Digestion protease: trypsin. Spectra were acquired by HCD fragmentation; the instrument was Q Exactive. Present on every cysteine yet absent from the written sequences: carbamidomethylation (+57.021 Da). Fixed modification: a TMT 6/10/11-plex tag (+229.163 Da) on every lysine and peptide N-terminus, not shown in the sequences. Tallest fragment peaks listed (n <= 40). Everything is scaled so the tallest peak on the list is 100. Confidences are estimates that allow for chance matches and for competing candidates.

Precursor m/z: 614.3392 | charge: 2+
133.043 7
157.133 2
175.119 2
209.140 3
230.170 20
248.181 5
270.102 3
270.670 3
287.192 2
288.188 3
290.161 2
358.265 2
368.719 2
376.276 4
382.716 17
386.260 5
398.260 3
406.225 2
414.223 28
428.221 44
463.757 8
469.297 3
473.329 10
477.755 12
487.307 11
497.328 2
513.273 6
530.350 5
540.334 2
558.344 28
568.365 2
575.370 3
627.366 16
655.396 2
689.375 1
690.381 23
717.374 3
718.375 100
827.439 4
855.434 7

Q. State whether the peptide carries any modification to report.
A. No.

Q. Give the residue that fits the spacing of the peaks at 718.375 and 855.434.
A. Here the gap is 137.059, a match for histidine (H) with its residue mass of 137.059.

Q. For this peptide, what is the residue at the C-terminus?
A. Alanine (A)

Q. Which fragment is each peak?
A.
- 287.19: b1+ +G
- 386.26: b2+ +V
- 487.31: b3+ +T
- 558.34: b4+ +A
- 718.38: b5+ +C
- 855.43: b6+ +H
- 428.22: b6++
- 477.76: b7++ +V
- 513.27: b8++ +A
- 469.30: b3-H2O+
- 540.33: b4-H2O+
- 358.27: a2+
- 530.35: a4+
- 690.38: a5+
- 827.44: a6+
- 133.04: imm C(cam)
- 230.17: cleaved tag

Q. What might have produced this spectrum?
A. GVTACHVALA (almost certain, 99%)

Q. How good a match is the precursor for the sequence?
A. The calculated m/z is 614.3395, so the error is -0.5 ppm.

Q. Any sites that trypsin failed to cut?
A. No, none.